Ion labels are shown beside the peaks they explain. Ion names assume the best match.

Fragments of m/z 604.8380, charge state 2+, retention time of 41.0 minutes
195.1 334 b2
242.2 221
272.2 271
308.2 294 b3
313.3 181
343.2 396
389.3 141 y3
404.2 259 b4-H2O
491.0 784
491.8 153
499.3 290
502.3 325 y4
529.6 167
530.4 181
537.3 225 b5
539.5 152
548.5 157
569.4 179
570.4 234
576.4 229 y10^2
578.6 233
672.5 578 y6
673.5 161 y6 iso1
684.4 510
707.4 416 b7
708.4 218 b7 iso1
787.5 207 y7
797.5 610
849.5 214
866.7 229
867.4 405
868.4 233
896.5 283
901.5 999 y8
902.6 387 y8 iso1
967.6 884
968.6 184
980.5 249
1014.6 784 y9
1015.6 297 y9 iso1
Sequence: GHINDGLLTLR (90%)
Elemental formula: C52H89N17O16; Precursor error: -4.9 ppm; Share of listed intensity explained: 44%; Bond coverage: 7 of 10; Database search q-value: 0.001; Protein: Pyruvate dehydrogenase [NADP(+)], mitochondrial (PNO, Q94IN5); Protein positions: 1708-1718; Order not shown by the fragments: G6-L7, T9-R11

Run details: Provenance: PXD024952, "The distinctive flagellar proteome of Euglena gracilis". The origin of the sample is Euglena gracilis. Flagella released by ethanol treatment and collected by differential centrifugation; pellicle isolated by sonication and sucrose gradient; whole cell lysate by sonication. Short in-gel SDS-PAGE with tryptic digest; nano LC-MS/MS on Orbitrap Velos Pro. Conditions of this sample: strain: Z1; medium: Hutner's medium; material: flagellar fraction. Digestion protease: trypsin. Instrument: LTQ Orbitrap Velos, CID. MS2 resolution: low (0.5 m/z tolerance).